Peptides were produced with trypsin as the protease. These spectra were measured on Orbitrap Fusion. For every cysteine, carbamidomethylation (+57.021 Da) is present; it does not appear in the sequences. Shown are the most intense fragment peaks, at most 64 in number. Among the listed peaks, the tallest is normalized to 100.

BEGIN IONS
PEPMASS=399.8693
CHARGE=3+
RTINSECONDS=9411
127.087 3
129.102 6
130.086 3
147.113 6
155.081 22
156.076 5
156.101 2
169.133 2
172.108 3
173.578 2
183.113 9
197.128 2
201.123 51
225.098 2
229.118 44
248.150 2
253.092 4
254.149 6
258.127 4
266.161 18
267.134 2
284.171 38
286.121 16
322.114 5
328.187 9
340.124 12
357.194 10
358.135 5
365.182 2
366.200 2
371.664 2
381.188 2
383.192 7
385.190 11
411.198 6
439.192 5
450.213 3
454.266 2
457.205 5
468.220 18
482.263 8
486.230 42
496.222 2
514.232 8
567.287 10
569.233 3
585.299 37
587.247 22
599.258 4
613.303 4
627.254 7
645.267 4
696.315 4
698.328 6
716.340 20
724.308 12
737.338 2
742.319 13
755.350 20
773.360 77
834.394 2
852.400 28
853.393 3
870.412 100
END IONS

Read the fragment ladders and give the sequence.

The precursor sits at m/z 399.8693 with charge 3+, so the neutral mass is 1196.586 Da.

We read the y series from the C-terminus, starting from water plus a proton (19.018):
y1 147.113: +128.095 = K
y2 284.171: +137.058 = H
y4 486.230: +202.059 = a gap (could be A + M, or D + S, in either order)
y5 585.299: +99.069 = V
y6 716.340: +131.041 = M
y7 773.360: +57.020 = G
y8 870.412: +97.052 = P
Delta mass, final y ion to intact peptide (MH+): 327.18 = an unread stretch

Reading the b ions from the N-terminus, with a proton (1.007) as the start:
b2 229.118: +228.111 = a gap (could be D + L/I, or E + V, or M + P, in either order)
b3 328.187: +99.069 = V
b5 482.263: +154.076 = a gap (could be G + P, in either order)
b6 613.303: +131.040 = M

These steps get as far as [gap 228.111]VPGMV[gap 202.059]HK, leaving the gaps open.

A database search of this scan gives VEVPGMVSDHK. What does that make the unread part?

228.111 Da is VE, whose residues add up to 228.111.
202.059 Da is SD, whose residues add up to 202.059.
Total: 1196.586 Da calculated, 1196.586 Da from the precursor.

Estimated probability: 0.99
Fragment ions:
int. PG-CO	127.087
y1-H2O	129.102
y1-NH3	130.086
y1	147.113
int. PG	155.081
int. VP-CO	169.133
int. VP	197.128
a2	201.123
int. DH-CO	225.098
b2	229.118
int. DH	253.092
int. VPG	254.149
y2-H2O	266.161
y2	284.171
int. PGM	286.121
int. SDH-H2O	322.114
b3	328.187
int. SDH	340.124
y3-H2O	381.188
int. EVPG	383.192
int. VPGM	385.190
int. VSDH	439.192
a5	454.266
y4-H2O	468.220
b5	482.263
y4	486.230
y5-H2O	567.287
y5	585.299
int. PGMVSD	587.247
b6	613.303
y6-H2O	698.328
y6	716.340
y7-H2O	755.350
y7	773.360
y8-H2O	852.400
y8-NH3	853.393
y8	870.412